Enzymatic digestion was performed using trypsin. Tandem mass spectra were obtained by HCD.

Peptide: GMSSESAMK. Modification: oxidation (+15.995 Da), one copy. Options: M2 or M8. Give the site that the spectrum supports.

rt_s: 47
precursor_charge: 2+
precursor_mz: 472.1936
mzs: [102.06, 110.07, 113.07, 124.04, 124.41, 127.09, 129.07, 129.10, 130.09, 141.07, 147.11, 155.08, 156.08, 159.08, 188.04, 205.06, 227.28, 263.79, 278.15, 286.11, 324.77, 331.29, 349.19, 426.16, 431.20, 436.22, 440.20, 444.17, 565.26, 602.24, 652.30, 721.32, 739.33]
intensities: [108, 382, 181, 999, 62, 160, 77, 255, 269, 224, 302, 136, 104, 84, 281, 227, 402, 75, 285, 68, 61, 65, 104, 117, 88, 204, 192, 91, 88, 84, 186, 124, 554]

When tested against b2 at 205.06, y2 at 278.15 and y7 at 739.33, the placement at M2 holds and the placement at M8 does not. The position is M2, as in GM[Oxidation]SSESAMK.

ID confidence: probable, 90%
Matched peaks: 147.11 y1, 278.15 y2, 349.19 y3, 436.22 y4, 565.26 y5, 652.30 y6, 739.33 y7, 205.06 b2, 129.10 y1-H2O, 130.09 y1-NH3, 721.32 y7-H2O, 141.07 b2-CH4SO, 444.17 b5-CH4SO, 602.24 b7-CH4SO, 440.20 parent-CH4SO²⁺, 102.06 imm E